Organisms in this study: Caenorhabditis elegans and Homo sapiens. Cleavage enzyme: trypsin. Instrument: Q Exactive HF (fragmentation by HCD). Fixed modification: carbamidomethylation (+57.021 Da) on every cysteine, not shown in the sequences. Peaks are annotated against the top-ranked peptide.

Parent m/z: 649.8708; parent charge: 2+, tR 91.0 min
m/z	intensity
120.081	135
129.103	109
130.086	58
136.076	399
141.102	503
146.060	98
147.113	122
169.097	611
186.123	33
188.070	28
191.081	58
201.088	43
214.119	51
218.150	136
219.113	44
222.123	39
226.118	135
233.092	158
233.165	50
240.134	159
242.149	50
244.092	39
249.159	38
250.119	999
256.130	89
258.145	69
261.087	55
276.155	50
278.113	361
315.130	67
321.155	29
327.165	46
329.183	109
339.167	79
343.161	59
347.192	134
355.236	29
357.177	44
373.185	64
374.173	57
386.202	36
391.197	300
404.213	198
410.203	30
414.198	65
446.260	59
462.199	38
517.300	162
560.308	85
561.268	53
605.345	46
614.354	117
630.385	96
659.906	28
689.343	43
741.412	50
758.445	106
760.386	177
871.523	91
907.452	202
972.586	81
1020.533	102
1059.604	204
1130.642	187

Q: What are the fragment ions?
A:
* 147.113 = y1 +K
* 276.155 = y2 +E
* 347.192 = y3 +A
* 404.213 = y4 +G
* 517.300 = y5 +L
* 630.385 = y6 +I
* 758.445 = y7 +Q
* 871.523 = y8 +I
* 1059.604 = y10 +ST
* 1130.642 = y11 +A
* 614.354 = y12(2+) +P
* 169.097 = b2 +AP
* 240.134 = b3 +A
* 327.165 = b4 +S
* 129.103 = y1-H2O
* 130.086 = y1-NH3
* 258.145 = y2-H2O
* 329.183 = y3-H2O
* 386.202 = y4-H2O
* 741.412 = y7-NH3
* 605.345 = y12-H2O(2+)
* 222.123 = b3-H2O
* 410.203 = b5-H2O
* 141.102 = a2
* 201.088 = internal AE
* 242.149 = internal IQ
* 256.130 = internal PAS
* 355.236 = internal IQI
* 357.177 = internal PAST

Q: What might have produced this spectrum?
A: {"APASTIQILGAEK": 0.99}

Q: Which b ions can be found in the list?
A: b2, b3 and b4.

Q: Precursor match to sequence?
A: The calculated m/z comes out at 649.8694, for an error of +2.2 ppm.